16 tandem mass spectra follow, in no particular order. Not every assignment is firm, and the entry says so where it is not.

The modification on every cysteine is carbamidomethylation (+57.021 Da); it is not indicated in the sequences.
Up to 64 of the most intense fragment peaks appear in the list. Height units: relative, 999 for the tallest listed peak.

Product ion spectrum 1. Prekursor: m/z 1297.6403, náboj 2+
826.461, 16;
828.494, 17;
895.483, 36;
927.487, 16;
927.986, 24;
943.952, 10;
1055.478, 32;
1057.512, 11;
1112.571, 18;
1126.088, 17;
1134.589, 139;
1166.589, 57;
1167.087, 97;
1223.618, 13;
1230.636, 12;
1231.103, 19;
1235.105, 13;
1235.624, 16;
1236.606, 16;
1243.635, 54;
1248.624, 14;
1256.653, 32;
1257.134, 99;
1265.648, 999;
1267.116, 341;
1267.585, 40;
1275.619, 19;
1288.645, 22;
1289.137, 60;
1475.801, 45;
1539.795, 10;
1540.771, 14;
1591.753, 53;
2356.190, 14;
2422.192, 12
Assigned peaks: y7 828.49 | y13 1539.80 | y16^2 +SAR 927.49 | y20^2 1166.59 | b9 1055.48 | y13-CH4SO 1475.80 | y16-CH4SO^2 895.48 | y20-CH4SO^2 1134.59 | y16^2 13C 927.99 | y20^2 13C 1167.09
Best candidate: FDTTFESARPTQTHM(ox)ALVQLER (prob. 60%)

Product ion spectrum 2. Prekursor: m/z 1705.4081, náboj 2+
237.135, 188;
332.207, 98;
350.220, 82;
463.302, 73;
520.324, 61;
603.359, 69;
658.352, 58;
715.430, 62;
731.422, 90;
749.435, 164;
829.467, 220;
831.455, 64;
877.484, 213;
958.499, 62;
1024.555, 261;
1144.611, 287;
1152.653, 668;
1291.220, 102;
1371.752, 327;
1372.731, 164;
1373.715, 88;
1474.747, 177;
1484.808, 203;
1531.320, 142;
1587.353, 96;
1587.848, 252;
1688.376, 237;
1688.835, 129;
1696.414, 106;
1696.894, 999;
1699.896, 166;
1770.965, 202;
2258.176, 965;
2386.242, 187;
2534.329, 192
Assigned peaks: y6 715.43 | y7 +N 829.47 | y8 +E 958.50 | y10 +SV 1144.61 | y12 +NL 1371.75 | y13 +I 1484.81 | y15 +SQ 1699.90 | y16 +A 1770.97 | y20 2258.18 | y21 +K 2386.24 | y28^2 1587.35 | b2 +HV 237.14 | b3 +I 350.22 | b4 +L 463.30 | b5 +G 520.32 | b7 +TQ 749.44 | b8 +Q 877.48 | b9 +F 1024.56 | b10 +K 1152.65 | b3-H2O 332.21 | b6-H2O 603.36 | b7-H2O 731.42 | precursor-H2O^2 1696.41 | precursor-NH3^2 1696.89 | y28^2 13C 1587.85
Best candidate: HVILGTQQFKPNEFASQINLSVENAWGILR (prob. 99%)
Error: +2.2 ppm
Explained intensity: 82%
Protein match: Eukaryotic translation initiation factor 3 subunit D (EIF3D, O15371)
Species: Homo sapiens

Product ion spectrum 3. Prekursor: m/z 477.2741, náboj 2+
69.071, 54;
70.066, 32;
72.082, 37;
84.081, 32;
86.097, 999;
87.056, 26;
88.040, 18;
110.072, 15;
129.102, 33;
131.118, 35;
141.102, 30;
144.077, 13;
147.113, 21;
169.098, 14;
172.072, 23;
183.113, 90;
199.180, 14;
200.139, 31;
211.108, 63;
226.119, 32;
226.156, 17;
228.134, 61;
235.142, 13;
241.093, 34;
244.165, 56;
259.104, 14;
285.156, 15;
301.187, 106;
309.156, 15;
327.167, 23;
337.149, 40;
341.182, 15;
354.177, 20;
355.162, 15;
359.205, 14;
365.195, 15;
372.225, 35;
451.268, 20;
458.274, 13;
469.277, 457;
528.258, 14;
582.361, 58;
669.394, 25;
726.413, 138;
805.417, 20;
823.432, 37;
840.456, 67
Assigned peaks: y1 +K 147.11 | y2 +P 244.17 | y3 +G 301.19 | y4 +A 372.23 | y5 +P 469.28 | y5^2 235.14 | y6 +I 582.36 | y7 +S 669.39 | y8 +G 726.41 | y9 +N 840.46 | b2 +IN 228.13 | b3 +G 285.16 | y1-H2O 129.10 | y2-H2O 226.16 | y9-NH3 823.43 | b2-NH3 211.11 | b4-H2O 354.18 | b4-NH3 355.16 | a2 200.14 | int(PA-CO) 141.10 | int(NG-CO) 144.08 | int(PA) 169.10 | int(NG) 172.07 | int(PAG) 226.12 | int(NGS-H2O) 241.09 | int(NGS) 259.10 | imm P 70.07 | imm K-NH3 84.08 | imm L/I 86.10 | imm N 87.06
Best candidate: INGSIPAGPK (prob. 99%)
Error: -0.6 ppm
Explained intensity: 85%
Protein match: NAD-dependent protein deacylase sirtuin-6 (SIRT6, Q8N6T7)
Species: Homo sapiens

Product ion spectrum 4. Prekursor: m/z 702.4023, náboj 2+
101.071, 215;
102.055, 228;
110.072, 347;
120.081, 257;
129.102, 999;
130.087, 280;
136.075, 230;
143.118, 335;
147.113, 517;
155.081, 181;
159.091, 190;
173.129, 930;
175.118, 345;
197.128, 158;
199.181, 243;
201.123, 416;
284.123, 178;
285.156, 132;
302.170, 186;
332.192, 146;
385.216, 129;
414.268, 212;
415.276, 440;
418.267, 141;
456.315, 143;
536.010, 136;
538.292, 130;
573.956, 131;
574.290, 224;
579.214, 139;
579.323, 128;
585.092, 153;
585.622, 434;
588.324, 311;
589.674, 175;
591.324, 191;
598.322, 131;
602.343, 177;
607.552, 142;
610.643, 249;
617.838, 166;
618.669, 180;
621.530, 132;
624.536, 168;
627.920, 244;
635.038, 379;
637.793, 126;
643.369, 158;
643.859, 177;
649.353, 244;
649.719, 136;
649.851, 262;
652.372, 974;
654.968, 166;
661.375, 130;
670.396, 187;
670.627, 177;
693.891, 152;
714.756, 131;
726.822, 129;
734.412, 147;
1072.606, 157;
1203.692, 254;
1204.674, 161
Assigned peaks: y1 +K 147.11 | y3 +GQ 332.19 | y6 +PLQ 670.40 | y10 1203.69 | y10^2 602.34 | b2 +SL 201.12 | b3 +T 302.17 | b6 +YLR 734.41 | b9 +PLQ 1072.61 | y1-H2O 129.10 | y1-NH3 130.09 | a2 173.13 | precursor-NH3^2 693.89 | imm Q 101.07 | imm Y 136.08
Best candidate: SLTYLRPLQGQK (prob. 90%)
Error: -2.3 ppm
Explained intensity: 32%
Protein match: NBAS subunit of NRZ tethering complex (NBAS, A2RRP1)
Species: Homo sapiens

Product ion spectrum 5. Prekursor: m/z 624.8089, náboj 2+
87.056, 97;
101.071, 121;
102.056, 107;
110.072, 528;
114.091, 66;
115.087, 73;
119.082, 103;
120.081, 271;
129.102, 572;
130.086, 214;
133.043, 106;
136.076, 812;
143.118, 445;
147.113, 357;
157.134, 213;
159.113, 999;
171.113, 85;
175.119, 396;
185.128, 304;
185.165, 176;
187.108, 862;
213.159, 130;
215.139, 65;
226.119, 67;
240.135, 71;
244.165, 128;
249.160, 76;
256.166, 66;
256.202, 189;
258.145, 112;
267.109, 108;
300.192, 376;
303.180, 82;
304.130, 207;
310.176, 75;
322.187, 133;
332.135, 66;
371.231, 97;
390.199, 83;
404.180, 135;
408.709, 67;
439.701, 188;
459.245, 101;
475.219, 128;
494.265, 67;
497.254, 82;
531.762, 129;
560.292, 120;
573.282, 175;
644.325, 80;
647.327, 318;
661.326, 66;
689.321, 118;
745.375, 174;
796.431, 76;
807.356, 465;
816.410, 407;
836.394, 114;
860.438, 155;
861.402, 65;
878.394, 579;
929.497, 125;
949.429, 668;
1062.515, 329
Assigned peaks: y1 +R 175.12 | y2 +F 322.19 | y3 +H 459.25 | y4 +T 560.29 | y5 +S 647.33 | y6 +C 807.36 | y6^2 404.18 | y7 +A 878.39 | y7^2 439.70 | y8 +A 949.43 | y8^2 475.22 | y9 +L 1062.52 | y9^2 531.76 | b2 +SV 187.11 | b3 +L 300.19 | b4 +A 371.23 | a2 159.11 | int(LA-CO) 157.13 | int(LA) 185.13 | int(VL-CO) 185.17 | int(VL) 213.16 | int(LAA) 256.17 | imm H 110.07 | imm F 120.08 | imm C(cam) 133.04
Best candidate: SVLAACSTHFR (prob. 90%)
Error: -3.9 ppm
Explained intensity: 56%
Protein match: Zinc finger and BTB domain-containing protein 5 (ZBTB5, O15062)
Species: Homo sapiens

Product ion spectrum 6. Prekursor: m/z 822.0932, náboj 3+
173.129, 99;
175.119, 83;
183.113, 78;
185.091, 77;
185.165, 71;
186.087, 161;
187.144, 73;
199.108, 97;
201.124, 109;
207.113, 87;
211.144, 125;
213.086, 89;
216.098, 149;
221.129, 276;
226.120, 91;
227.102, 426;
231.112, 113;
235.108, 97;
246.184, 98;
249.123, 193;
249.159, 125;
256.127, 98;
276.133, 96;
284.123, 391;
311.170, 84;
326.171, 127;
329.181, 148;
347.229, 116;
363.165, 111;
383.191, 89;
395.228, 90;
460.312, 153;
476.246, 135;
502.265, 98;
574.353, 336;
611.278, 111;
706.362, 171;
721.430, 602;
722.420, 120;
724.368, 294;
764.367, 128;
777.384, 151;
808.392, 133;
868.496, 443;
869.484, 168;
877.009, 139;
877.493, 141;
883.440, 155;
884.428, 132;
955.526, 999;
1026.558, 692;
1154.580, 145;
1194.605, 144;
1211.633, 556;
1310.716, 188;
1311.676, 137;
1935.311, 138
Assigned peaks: y2 +VK 246.18 | y3 +T 347.23 | y4 +L 460.31 | y5 +N 574.35 | y6 +F 721.43 | y7 +F 868.50 | y8 +S 955.53 | y9 +A 1026.56 | y11 +GQ 1211.63 | y12 +V 1310.72 | b2 +FT 249.12 | b5 +FSQ 611.28 | b6 +I 724.37 | y11-NH3 1194.61 | b2-H2O 231.11 | b6-H2O 706.36 | a2 221.13 | int(TV-CO) 173.13 | int(TV-H2O) 183.11 | int(GQ) 186.09 | int(PE-CO) 199.11 | int(TV) 201.12 | int(FS-CO) 207.11 | int(SQ) 216.10 | int(PE) 227.10 | int(FS) 235.11 | int(GPE) 284.12 | int(SQI-H2O) 311.17 | int(PEV) 326.17 | int(SQI) 329.18 | int(FSQ) 363.17 | int(GPEV) 383.19 | int(FSQI) 476.25
Best candidate: FTFSQIFGPEVGQASFFNLTVK (prob. 99%)
Error: +4.2 ppm
Explained intensity: 74%
Protein match: Kinesin-like protein KIF20A (KIF20A, O95235)
Species: Homo sapiens

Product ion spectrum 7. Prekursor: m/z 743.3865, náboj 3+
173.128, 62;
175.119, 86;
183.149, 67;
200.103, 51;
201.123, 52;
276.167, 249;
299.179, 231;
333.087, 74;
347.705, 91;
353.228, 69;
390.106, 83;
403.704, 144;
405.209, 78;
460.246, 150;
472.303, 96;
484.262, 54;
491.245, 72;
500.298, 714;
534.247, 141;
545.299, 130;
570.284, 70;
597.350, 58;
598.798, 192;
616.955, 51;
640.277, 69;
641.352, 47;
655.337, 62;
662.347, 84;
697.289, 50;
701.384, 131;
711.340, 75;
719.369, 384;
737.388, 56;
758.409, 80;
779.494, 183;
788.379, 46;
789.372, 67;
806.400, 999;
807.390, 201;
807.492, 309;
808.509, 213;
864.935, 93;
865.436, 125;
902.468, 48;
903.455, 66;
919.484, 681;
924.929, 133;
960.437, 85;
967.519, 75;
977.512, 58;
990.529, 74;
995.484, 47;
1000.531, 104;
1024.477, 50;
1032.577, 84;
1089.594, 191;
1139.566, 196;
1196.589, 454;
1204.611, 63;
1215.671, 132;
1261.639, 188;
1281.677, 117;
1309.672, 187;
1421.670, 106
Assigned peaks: y1 +R 175.12 | y2 +T 276.17 | y3 +E 405.21 | y4 +E 534.25 | y5 +K 662.35 | y6 +G 719.37 | y7 +S 806.40 | y7^2 403.70 | y8 +L 919.48 | y8^2 460.25 | y9 +L 1032.58 | y10 +G 1089.59 | y10^2 545.30 | y11 +D 1204.61 | y12 +G 1261.64 | y13 +C 1421.67 | y13^2 711.34 | y16^2 +PPL 864.94 | b3 +RPV 353.23 | b4 +F 500.30 | b5 +P 597.35 | b5^2 299.18 | b6^2 +P 347.71 | b7 +L 807.49 | b8 +C 967.52 | b8^2 484.26 | b10 +GD 1139.57 | b10^2 570.28 | b11 +G 1196.59 | b11^2 598.80 | b12 +L 1309.67 | b12^2 655.34 | y7-NH3 789.37 | a4 472.30 | a7 779.49 | a12 1281.68 | precursor-H2O^3 737.39 | int(LS-CO) 173.13 | int(LS) 201.12 | int(CGD) 333.09 | int(CGDG) 390.11 | int(PPLCGD) 640.28 | y16^2 13C 865.44
Best candidate: RPVFPPLCGDGLLSGKEETR (prob. 99%)
Error: -1.9 ppm
Explained intensity: 81%
Protein match: RNA-binding protein PNO1 (PNO1, Q9NRX1)
Species: Homo sapiens

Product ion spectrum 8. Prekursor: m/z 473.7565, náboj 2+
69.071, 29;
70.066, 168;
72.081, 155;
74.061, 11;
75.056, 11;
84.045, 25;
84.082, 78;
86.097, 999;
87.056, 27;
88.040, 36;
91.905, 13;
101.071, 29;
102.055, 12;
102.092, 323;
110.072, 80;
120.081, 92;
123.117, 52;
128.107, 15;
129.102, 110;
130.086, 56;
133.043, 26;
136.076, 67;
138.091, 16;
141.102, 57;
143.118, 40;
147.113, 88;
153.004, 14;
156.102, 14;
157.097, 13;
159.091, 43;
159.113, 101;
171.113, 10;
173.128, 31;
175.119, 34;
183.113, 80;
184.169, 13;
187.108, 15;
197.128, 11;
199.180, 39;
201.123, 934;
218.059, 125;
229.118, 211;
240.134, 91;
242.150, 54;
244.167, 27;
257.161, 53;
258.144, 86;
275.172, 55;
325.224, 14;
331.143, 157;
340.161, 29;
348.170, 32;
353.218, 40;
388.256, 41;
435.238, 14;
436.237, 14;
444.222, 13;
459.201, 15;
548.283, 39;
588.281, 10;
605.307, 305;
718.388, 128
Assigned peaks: y1 +K 147.11 | y2 +Q 275.17 | y3 +L 388.26 | y4 +C 548.28 | y5 +G 605.31 | y6 +I 718.39 | b2 +DL 229.12 | y1-H2O 129.10 | y1-NH3 130.09 | y2-H2O 257.16 | y2-NH3 258.14 | y5-NH3 588.28 | a1 88.04 | a2 201.12 | int(IG-CO) 143.12 | int(IG) 171.11 | int(GC) 218.06 | int(LQ) 242.15 | int(IGC) 331.14 | int(GCLQ) 459.20 | imm Q-NH3 84.05 | imm K-NH3 84.08 | imm L/I 86.10 | imm Q 101.07 | imm C(cam) 133.04
Best candidate: DLIGCLQK (prob. 99%)
Error: +3.3 ppm
Explained intensity: 67%
Protein match: Nucleolar complex protein 2 homolog (NOC2L, Q9Y3T9)
Species: Homo sapiens

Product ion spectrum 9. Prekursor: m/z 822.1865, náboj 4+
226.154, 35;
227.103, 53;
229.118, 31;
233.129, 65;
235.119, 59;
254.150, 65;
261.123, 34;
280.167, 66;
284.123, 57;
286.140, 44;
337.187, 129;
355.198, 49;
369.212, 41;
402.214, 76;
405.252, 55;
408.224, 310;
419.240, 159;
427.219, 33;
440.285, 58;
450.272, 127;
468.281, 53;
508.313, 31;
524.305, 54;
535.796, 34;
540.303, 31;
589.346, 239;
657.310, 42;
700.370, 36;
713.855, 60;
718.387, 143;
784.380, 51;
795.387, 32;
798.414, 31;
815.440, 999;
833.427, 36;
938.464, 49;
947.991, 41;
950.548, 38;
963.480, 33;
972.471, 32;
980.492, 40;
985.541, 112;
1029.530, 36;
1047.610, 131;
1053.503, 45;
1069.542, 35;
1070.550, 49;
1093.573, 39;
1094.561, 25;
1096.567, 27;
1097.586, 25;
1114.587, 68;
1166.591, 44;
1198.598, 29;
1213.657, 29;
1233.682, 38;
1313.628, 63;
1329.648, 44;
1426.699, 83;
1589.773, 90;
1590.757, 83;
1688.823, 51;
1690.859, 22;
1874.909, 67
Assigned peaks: y4 508.31 | y8 950.55 | y9 +P 1047.61 | y9^2 524.31 | y10 +W 1233.68 | b2 +HP 235.12 | b7 784.38 | b9 +PV 980.49 | b10 +L 1093.57 | y14-NH3^2 815.44 | int(PSEL) 427.22 | int(PSELL) 540.30
Best candidate: HPTGPFFPVLSKDESTALQWPSELLIFTK (prob. 90%)
Error: +1.4 ppm
Explained intensity: 32%
Protein match: G patch domain-containing protein 8 (GPATCH8, Q9UKJ3)
Species: Homo sapiens

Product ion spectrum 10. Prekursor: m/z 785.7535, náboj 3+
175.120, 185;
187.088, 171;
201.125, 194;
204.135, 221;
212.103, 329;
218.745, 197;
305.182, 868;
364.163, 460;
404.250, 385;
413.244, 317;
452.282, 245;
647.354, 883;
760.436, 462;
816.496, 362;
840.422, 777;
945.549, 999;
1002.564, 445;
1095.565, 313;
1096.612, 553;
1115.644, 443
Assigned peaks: y3 +GTK 305.18 | y4 +V 404.25 | y7 +WLL 816.50 | y8 +E 945.55 | b4 452.28 | b7 +IDC 840.42 | b10 +LAA 1095.57
Best candidate: LPLQIDCLAAWEEWLLVGTK (prob. 90%)
Error: +1.8 ppm
Explained intensity: 45%
Protein match: Vam6/Vps39-like protein (VPS39, Q96JC1)
Species: Homo sapiens

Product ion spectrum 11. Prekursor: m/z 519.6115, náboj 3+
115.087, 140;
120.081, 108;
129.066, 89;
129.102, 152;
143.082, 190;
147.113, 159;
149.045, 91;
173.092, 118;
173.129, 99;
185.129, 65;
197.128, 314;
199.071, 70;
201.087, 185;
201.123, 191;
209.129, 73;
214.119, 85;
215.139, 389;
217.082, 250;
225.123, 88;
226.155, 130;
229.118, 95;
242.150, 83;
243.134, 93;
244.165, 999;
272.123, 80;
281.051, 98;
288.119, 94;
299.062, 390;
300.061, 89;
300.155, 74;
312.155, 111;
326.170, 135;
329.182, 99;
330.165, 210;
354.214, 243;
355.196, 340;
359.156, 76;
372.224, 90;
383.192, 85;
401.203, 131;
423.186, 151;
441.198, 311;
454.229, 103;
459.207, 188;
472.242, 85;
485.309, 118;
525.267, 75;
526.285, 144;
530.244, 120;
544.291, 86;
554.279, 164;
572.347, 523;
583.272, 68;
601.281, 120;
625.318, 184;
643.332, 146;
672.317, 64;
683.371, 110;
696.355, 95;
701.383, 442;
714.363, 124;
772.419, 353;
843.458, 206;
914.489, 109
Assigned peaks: y1 +K 147.11 | y2 +P 244.17 | y3 +Q 372.22 | y4 +L 485.31 | y6 +ES 701.38 | y7 +A 772.42 | y8 +A 843.46 | y9 +A 914.49 | b2 +EI 243.13 | b4 +TD 459.21 | b6 +IA 643.33 | b7 +A 714.36 | y1-H2O 129.10 | y2-H2O 226.16 | y3-H2O 354.21 | y3-NH3 355.20 | y6-H2O 683.37 | b2-H2O 225.12 | b3-H2O 326.17 | b4-H2O 441.20 | b5-H2O 554.28 | b6-H2O 625.32 | b7-H2O 696.36 | a2 215.14 | int(AA-CO) 115.09 | int(AA) 143.08 | int(AE-CO) 173.09 | int(SL-CO) 173.13 | int(IA) 185.13 | int(TD-H2O) 199.07 | int(AE) 201.09 | int(SL) 201.12 | int(AAA) 214.12 | int(TD) 217.08 | int(DI) 229.12 | int(LQ) 242.15 | int(AAE) 272.12 | int(AES) 288.12 | int(DIA) 300.16 | int(ITD-H2O) 312.16 | int(SLQ) 329.18 | int(ITD) 330.17 | int(AAES) 359.16 | int(TDIA) 401.20
Best candidate: EITDIAAAAESLQPK (prob. 99%)
Error: +2.1 ppm
Explained intensity: 73%
Protein match: Helicase SRCAP (SRCAP, Q6ZRS2)
Species: Homo sapiens

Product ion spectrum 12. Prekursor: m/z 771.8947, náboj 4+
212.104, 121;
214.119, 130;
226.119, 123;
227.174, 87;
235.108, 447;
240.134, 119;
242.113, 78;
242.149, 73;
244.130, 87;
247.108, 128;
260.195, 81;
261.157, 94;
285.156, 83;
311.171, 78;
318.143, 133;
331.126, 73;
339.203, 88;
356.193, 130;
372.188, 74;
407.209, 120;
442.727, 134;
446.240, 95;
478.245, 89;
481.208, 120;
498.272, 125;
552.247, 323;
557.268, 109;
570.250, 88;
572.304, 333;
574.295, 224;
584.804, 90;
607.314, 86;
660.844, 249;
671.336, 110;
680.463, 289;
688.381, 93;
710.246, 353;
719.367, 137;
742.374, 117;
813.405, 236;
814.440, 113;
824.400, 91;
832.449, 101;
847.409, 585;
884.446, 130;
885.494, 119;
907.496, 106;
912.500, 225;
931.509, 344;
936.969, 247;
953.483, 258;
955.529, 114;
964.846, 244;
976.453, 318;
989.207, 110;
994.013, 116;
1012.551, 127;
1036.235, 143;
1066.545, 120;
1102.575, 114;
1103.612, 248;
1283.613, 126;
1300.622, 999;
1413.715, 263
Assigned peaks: y2 +NK 261.16 | y4 +NA 446.24 | y5 +Q 574.30 | y7 +CI 847.41 | y8 +E 976.45 | y11 +PNL 1300.62 | y12 +L 1413.72 | y18^2 1066.55 | b2 +SF 235.11 | b5 +YTA 570.25 | y2-NH3 244.13 | y5-NH3 557.27 | b4-H2O 481.21 | b5-H2O 552.25 | b16-NH3^2 884.45 | int(SNE) 331.13 | int(IQN) 356.19 | int(NEK) 372.19
Best candidate: SFYTAIAQAFLSNEKLPNLECIQNANK (prob. 90%)
Error: +3.6 ppm
Explained intensity: 39%
Protein match: E3 ubiquitin-protein ligase UBR5 (UBR5, O95071)
Species: Homo sapiens

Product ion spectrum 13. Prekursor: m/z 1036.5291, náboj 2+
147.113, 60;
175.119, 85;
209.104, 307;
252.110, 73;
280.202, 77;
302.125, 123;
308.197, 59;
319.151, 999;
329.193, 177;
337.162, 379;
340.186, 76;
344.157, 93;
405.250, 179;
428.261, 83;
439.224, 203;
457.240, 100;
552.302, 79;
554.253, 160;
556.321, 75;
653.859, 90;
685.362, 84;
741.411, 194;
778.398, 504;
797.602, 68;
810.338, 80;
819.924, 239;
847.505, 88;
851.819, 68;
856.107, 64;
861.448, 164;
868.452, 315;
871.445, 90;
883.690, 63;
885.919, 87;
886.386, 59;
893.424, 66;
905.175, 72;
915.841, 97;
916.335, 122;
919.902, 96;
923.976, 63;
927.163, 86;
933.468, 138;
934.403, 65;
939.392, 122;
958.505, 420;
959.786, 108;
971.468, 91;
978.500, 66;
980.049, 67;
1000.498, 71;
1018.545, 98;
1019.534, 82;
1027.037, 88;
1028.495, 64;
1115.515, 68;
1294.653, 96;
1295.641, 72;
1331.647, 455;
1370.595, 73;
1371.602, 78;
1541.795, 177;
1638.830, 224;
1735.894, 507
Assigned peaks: y1 +K 147.11 | y3 +YE 439.22 | y4 +L 552.30 | y6 +PE 778.40 | y7 +D 893.42 | y11 1331.65 | y13 +PI 1541.80 | y14 +P 1638.83 | y14^2 819.92 | y15 +P 1735.89 | y15^2 868.45 | b2 +HA 209.10 | b3 +Q 337.16 | b7 741.41 | b12 1294.65 | y16-NH3^2 923.98 | b3-H2O 319.15 | int(PPI) 308.20 | int(PEL) 340.19 | int(PPPI) 405.25 | int(PVQND) 554.25
Best candidate: HAQPPPIPVQNDPELYEK (prob. 99%)
Error: +3.0 ppm
Explained intensity: 56%
Protein match: SR-related and CTD-associated factor 8 (SCAF8, Q9UPN6)
Species: Homo sapiens

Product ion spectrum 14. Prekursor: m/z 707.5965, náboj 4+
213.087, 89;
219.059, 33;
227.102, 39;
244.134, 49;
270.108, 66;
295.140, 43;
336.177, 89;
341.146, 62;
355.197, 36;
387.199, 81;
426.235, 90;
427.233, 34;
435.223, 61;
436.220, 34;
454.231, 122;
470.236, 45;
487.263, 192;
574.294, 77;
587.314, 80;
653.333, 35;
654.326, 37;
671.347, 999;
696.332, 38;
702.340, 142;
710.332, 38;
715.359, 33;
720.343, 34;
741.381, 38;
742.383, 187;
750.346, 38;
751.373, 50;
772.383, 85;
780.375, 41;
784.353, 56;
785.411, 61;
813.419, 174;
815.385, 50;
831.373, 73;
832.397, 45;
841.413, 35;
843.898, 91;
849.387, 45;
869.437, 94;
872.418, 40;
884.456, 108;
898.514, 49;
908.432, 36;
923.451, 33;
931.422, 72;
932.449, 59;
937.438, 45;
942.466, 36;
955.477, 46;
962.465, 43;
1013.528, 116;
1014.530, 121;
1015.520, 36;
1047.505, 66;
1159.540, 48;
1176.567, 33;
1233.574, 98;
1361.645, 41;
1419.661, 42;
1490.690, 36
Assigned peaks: y5 487.26 | y5^2 244.13 | y6 +S 574.29 | y7 +P 671.35 | y7^2 336.18 | y8 +A 742.38 | y9 +A 813.42 | y10 +A 884.46 | b4 341.15 | b5 +L 454.23 | b16^2 815.39 | b17^2 +G 843.90 | y5-NH3 470.24 | y7-H2O 653.33 | y7-NH3 654.33 | b5-H2O 436.22 | a5 426.24 | int(PD) 213.09 | int(GPD) 270.11
Best candidate: AGPDLPSLPSHALEDEGWAAAAPSPGSAR (prob. 90%)
Error: -0.1 ppm
Explained intensity: 51%
Protein match: Cdc42 effector protein 4 (CDC42EP4, Q9H3Q1)
Species: Homo sapiens

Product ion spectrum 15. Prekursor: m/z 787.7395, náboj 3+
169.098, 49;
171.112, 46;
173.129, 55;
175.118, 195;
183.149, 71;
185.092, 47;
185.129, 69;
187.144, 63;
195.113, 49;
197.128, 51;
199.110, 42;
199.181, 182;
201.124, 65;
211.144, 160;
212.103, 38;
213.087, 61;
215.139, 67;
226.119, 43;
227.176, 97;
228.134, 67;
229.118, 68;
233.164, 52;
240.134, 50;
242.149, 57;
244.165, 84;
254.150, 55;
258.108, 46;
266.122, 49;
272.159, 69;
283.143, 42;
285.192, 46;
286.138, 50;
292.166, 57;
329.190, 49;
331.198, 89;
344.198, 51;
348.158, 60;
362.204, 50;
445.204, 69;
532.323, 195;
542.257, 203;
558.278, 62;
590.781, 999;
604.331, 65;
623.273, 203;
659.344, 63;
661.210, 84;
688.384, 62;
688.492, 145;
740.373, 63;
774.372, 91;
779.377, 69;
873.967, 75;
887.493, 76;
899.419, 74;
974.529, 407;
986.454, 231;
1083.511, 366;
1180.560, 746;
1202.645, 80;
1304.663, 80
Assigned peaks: y5 623.27 | y7 +YI 899.42 | y8 +S 986.45 | y9 +P 1083.51 | y9^2 542.26 | y10 +P 1180.56 | y10^2 590.78 | y13^2 +TYI 779.38 | b2 +IL 227.18 | b8-H2O 887.49 | a2 199.18 | int(IS-CO) 173.13 | int(IP-CO) 183.15 | int(PS) 185.09 | int(LT-CO) 187.14 | int(PP) 195.11 | int(LT-H2O) 197.13 | int(IS) 201.12 | int(IP) 211.14 | int(LT) 215.14 | int(PSY) 348.16
Best candidate: ILTFLESTYIPPSYISEMEK (prob. 90%)
Error: +4.5 ppm
Explained intensity: 56%
Protein match: Nuclear pore membrane glycoprotein 210 (NUP210, Q8TEM1)
Species: Homo sapiens

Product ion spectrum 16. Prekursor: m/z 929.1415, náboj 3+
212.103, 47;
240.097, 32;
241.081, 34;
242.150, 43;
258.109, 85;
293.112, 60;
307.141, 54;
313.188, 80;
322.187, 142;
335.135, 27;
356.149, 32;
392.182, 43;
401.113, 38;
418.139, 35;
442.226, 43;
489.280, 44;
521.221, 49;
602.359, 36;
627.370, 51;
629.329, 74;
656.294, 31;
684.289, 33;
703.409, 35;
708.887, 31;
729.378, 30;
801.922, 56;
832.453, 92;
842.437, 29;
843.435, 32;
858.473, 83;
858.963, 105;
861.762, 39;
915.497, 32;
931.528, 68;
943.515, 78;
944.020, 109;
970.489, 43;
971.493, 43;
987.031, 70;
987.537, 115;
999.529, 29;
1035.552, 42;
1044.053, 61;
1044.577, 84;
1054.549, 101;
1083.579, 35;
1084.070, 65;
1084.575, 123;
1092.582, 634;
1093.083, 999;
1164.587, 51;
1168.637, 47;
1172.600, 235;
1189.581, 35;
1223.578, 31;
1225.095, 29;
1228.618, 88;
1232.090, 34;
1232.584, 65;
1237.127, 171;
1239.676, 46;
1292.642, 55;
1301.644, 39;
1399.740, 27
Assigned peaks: y5 627.37 | y12^2 708.89 | y13^2 +W 801.92 | y14^2 +L 858.47 | y16^2 +GI 943.52 | y17^2 +S 987.03 | y18^2 +N 1044.05 | y19^2 +P 1092.58 | y20^2 +C 1172.60 | y21^2 +E 1237.13 | b3 +ALQ 313.19 | b4 +E 442.23 | y8-NH3 999.53 | y12-NH3 1399.74 | y18-NH3^2 1035.55 | y19-H2O^2 1083.58 | y19-NH3^2 1084.07 | y21-NH3^2 1228.62 | y22-NH3^2 1292.64 | int(QEC) 418.14 | y16^2 13C 944.02 | y17^2 13C 987.54 | y19-NH3^2 13C 1084.58 | y19^2 13C 1093.08
Best candidate: ALQECPNSGILWSEAIFLEARPQR (prob. 90%)
Error: +0.3 ppm
Explained intensity: 62%
Protein match: Pre-mRNA-processing factor 6 (PRPF6, O94906)
Species: Homo sapiens

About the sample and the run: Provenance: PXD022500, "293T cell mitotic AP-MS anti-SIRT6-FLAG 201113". The sample was sourced from Homo sapiens. The study asks how SIRT6 and the anaphase-promoting complex (APC/C) regulate each other during mitosis. HEK293T cells stably expressing FLAG-tagged SIRT6 or an empty vector were arrested in mitosis with paclitaxel, and anti-FLAG immunoprecipitates were analysed by affinity purification mass spectrometry to find SIRT6 interaction partners. Sample conditions: strain: HEK293T; material: cells; treatment: paclitaxel (mitotic arrest); time: mitosis; medium: DMEM with 10% fetal bovine serum; extract: anti-FLAG immunoprecipitation, in-gel digest. Peptides were generated by digestion with trypsin. Spectra were recorded on Q Exactive HF using HCD fragmentation.